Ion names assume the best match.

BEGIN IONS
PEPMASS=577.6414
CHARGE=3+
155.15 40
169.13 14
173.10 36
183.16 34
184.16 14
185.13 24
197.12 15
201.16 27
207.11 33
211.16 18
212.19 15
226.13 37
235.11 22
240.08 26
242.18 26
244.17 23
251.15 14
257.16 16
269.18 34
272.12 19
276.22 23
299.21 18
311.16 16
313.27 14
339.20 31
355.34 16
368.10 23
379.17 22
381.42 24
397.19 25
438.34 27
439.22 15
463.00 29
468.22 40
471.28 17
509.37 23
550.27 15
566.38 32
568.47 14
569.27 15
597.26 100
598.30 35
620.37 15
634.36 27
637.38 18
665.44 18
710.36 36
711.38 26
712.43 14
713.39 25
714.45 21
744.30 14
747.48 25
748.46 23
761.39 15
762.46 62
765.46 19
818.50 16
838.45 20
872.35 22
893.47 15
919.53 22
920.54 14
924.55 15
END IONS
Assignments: 597.26 b(5); 468.22 b(4); 155.15 y(1); 226.13 y(2); 710.36 b(6); 598.30 b(5) M+1; 269.18 b(2); 339.20 y(3); 438.34 y(4); 397.19 b(3); 509.37 y(5); 379.17 b(3)-H2O; 838.45 b(7); 765.46 y(7); 637.38 y(6); 299.21 b(5) 2+; 620.37 y(6)-NH3; 569.27 a(5); 893.47 y(8); 251.15 b(2)-H2O
Top candidate: HMQAELQQQQAVLAK[+8.0142] (confidence 99%)
Chemical formula: C67[13C]6H123N21[15N]2O23S; Theoretical neutral mass: 1729.9025 Da; Backbone bonds with an ion: 13 of 14; Source protein: Sperm-associated antigen 5 (SPAG5, Q96R06); Protein's organism: Homo sapiens; Measured neutral mass: 1729.902 Da

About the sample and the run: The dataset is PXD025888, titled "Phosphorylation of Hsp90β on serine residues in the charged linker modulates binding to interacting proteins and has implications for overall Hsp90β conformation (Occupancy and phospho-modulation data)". The biological material was derived from Homo sapiens. Spectra were acquired on Orbitrap Fusion. Fragments were measured at unit resolution, so match them within 0.5 m/z.